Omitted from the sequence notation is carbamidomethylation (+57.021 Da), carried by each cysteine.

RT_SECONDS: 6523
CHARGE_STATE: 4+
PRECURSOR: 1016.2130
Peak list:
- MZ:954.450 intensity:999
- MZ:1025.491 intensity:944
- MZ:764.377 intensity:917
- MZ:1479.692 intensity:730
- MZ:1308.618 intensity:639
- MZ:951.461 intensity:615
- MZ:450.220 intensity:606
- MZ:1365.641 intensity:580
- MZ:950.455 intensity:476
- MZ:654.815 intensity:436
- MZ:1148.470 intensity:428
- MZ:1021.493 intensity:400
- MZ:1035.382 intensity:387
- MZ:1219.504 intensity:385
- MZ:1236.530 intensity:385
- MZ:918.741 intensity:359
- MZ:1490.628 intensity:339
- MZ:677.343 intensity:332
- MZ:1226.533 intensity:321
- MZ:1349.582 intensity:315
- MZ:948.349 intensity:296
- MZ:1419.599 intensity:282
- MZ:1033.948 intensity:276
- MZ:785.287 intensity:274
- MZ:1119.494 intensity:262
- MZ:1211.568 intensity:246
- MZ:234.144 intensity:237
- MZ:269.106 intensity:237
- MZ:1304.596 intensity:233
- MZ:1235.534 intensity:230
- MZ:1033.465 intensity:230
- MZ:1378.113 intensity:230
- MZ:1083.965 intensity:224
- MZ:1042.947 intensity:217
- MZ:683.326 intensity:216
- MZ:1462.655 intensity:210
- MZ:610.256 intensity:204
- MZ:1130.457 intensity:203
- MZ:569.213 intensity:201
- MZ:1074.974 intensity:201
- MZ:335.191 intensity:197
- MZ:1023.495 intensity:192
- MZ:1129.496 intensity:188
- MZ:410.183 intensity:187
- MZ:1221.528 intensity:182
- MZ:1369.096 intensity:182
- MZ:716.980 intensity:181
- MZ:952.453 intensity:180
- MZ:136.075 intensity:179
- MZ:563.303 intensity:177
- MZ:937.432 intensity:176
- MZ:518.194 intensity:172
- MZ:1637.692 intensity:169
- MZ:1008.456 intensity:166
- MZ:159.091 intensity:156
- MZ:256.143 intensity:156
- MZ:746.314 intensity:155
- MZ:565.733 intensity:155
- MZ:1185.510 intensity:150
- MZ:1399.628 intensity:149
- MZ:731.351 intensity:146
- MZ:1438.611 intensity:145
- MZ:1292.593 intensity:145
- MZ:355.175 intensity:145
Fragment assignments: [(234.144, "y2"), (335.191, "y3"), (450.220, "y4"), (563.303, "y5"), (677.343, "y6"), (764.377, "y7"), (954.450, "y8"), (1025.491, "y9"), (1211.568, "y10"), (1308.618, "y11"), (654.815, "y11++"), (1365.641, "y12"), (683.326, "y12++"), (1479.692, "y13"), (269.106, "b2"), (569.213, "b5"), (785.287, "b7"), (948.349, "b8"), (1035.382, "b9"), (518.194, "b9++"), (1148.470, "b10"), (1219.504, "b11"), (610.256, "b11++"), (1490.628, "b14"), (1637.692, "b15"), (1083.965, "b20++"), (1119.494, "b21++"), (1235.534, "b23++"), (918.741, "b26+++"), (937.432, "y8-NH3"), (1008.456, "y9-NH3"), (1462.655, "y13-NH3"), (1130.457, "b10-H2O"), (565.733, "b10-H2O++"), (1074.974, "b20-H2O++"), (1226.533, "b23-H2O++"), (1369.096, "b26-NH3++"), (355.175, "int(PWA)"), (136.075, "immonium Y"), (159.091, "immonium W")]
Assignment: HMNADTDYSIAEAAFNKGETAMTINGPWAW(kyn)SNIDTSK [50%]; or HMNADTDYSIAEAAFNKGETAMTINGPW(kyn)AWSNIDTSK [40%]
Source protein: Maltose/maltodextrin-binding periplasmic protein (malE, P0AEX9)
Position in protein: 229-265
Organism: Escherichia coli

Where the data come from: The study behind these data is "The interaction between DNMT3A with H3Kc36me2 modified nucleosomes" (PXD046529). organism=Homo sapiens. The peptides result from digestion with trypsin. MS instrument: Orbitrap Fusion Lumos.